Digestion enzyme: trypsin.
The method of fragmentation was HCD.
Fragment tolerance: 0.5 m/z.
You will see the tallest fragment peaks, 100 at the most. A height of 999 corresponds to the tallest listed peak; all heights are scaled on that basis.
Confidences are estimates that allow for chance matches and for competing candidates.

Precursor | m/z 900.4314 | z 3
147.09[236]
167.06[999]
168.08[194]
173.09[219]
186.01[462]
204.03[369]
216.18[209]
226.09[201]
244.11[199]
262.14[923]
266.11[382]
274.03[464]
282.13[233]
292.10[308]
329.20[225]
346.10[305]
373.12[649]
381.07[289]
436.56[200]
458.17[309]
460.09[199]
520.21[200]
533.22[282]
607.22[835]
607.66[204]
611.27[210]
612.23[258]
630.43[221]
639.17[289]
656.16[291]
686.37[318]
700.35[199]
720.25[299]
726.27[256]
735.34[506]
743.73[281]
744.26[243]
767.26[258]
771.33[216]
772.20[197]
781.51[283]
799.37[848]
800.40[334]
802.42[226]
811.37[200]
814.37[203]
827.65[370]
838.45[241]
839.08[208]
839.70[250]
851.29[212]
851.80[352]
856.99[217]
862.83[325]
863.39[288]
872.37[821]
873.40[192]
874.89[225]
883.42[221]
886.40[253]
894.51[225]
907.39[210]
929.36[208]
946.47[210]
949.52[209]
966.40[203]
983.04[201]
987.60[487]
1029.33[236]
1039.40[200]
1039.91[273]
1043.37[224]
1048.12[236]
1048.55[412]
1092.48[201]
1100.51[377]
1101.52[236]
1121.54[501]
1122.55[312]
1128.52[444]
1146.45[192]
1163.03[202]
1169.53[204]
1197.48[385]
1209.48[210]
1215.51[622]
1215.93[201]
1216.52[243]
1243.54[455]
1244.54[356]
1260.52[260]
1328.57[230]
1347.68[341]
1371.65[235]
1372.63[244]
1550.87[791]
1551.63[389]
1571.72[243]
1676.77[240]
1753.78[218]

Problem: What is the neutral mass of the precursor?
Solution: Evaluating 3 × (m/z − 1.00728) gives 2698.272 Da.

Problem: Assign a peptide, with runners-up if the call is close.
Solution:
1. LSQEFH[Carbamidomethyl]SLEDKLDLDHKSEEDK - 0.90

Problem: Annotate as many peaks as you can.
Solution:
  147.09 y1
  262.14 y2
  520.21 y4
  607.22 y5
  735.34 y6
  872.37 y7
  987.60 y8
  1100.51 y9
  1215.51 y10
  1328.57 y11
  1571.72 y13
  907.39 y15^2
  1048.12 y17^2
  1121.54 y18^2
  862.83 y21^3
  329.20 b3
  458.17 b4
  799.37 b6
  886.40 b7
  1128.52 b9
  1243.54 b10
  1371.65 b11
  686.37 b11^2
  856.99 b14^2
  983.04 b16^2
  851.80 b21^3
  244.11 y2-H2O
  173.09 a2
  771.33 a6
  894.51 p-H2O^3
  873.40 y7 M+1
  1101.52 y9 M+1
  1244.54 b10 M+1
  1372.63 b11 M+1